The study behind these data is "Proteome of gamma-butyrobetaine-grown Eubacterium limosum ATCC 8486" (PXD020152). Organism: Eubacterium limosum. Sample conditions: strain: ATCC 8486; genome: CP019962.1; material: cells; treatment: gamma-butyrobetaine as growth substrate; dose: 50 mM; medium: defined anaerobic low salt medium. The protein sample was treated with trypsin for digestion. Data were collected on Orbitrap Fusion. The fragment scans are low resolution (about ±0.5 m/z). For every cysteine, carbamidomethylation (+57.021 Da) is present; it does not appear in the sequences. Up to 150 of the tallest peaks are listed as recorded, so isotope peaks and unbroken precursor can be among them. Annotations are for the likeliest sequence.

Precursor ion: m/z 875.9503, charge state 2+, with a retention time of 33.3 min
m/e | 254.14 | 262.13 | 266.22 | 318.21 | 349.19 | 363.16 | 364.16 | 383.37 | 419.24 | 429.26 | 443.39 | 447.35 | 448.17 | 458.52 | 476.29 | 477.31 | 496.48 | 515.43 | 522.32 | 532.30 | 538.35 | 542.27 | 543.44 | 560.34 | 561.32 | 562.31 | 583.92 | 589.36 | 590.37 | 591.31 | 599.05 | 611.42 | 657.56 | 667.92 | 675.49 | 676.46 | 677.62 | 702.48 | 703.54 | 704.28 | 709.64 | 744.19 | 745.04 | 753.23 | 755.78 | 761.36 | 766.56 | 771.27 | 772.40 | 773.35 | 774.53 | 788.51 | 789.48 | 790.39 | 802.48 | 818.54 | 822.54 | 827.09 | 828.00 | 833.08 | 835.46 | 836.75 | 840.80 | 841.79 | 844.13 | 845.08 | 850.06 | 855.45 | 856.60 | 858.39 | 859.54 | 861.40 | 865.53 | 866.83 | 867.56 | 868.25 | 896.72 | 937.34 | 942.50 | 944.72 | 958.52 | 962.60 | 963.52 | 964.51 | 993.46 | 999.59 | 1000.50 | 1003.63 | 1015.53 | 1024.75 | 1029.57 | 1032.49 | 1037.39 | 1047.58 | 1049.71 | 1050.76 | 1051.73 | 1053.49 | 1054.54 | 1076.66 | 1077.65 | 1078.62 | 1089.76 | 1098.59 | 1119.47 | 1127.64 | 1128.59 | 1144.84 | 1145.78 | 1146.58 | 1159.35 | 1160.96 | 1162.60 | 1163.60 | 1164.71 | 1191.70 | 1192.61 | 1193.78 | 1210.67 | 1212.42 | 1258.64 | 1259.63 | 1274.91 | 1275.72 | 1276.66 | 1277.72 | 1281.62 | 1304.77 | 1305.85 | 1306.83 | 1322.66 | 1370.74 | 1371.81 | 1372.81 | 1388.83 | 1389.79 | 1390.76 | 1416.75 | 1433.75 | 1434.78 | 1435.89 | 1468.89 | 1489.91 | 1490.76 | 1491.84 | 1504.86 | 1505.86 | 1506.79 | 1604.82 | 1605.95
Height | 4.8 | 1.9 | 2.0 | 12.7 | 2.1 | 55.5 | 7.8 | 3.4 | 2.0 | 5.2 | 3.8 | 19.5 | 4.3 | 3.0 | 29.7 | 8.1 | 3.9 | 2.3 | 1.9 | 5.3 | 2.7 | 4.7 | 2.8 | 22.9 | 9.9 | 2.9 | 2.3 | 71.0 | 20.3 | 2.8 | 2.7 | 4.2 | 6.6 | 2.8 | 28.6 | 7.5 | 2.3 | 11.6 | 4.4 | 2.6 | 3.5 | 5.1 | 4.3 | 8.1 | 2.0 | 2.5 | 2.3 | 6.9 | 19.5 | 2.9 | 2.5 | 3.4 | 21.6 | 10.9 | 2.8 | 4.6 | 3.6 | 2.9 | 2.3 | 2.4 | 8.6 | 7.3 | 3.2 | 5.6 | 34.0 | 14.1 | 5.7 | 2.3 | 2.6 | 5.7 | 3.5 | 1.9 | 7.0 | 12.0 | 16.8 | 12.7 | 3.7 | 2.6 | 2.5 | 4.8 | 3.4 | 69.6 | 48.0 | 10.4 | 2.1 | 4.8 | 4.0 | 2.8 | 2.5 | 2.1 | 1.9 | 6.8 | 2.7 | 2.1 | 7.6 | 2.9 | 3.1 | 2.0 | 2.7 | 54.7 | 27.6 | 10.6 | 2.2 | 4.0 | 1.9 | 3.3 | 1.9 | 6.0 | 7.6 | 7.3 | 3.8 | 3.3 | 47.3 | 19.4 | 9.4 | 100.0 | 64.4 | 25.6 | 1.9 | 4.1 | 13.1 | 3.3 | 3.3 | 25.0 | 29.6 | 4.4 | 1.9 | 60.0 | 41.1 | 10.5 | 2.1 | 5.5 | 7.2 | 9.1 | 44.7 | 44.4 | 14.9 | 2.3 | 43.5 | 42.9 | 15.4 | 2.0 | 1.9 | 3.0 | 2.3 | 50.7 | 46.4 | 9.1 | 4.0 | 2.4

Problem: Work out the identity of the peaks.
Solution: 1191.70 y10; 589.36 y5; 962.60 y8; 1192.61 y10+i; 1304.77 y11; 363.16 y3; 1076.66 y9; 1504.86 y13; 963.52 y8+i; 1162.60 b10; 1505.86 y13+i; 1388.83 b12; 1389.79 b12+i; 1433.75 y12; 1434.78 y12+i; 1305.85 y11+i; 476.29 y4; 675.49 b6; 1077.65 y9+i; 1275.72 b11; 560.34 b5; 789.48 b7; 590.37 y5+i; 447.35 b4; 772.40 b7-NH3; 1163.60 b10+i; 1258.64 b11-NH3; 318.21 b3; 866.83 precursor-H2O²⁺; 702.48 y6; 790.39 b7+i; 561.32 b5+i; 477.31 y4+i; 753.23 y13²⁺; 364.16 y3+i; 676.46 b6+i; 1371.81 b12-NH3; 865.53 y7; 1032.49 b9-NH3; 1370.74 b12-H2O; 532.30 a5; 429.26 b4-H2O; 542.27 b5-H2O; 703.54 y6+i; 448.17 b4+i; 1604.82 b14; 1259.63 b11-NH3+i; 773.35 b7-NH3+i; 1605.95 b14+i; 1416.75 y12-NH3; 419.24 a4; 262.13 y2; 1489.91 b13

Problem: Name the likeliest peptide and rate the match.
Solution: M[+15.9949]VAELDNPYILITDK, probability 0.99

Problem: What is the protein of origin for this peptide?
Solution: Chaperonin GroEL (groEL, A0AAC9W3R0), residues 209 to 223; the same sequence is also encoded elsewhere (other genes: 2).

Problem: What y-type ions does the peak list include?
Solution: y2, y3, y4, y5, y6, y7, y8, y9, y10, y11, y12 and y13.

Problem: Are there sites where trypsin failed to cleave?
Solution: Zero missed sites.

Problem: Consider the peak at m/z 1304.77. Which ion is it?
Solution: At m/z 1304.77 the ion is y11, which denotes the last 11 residues (LDNPYILITDK), charge 1+.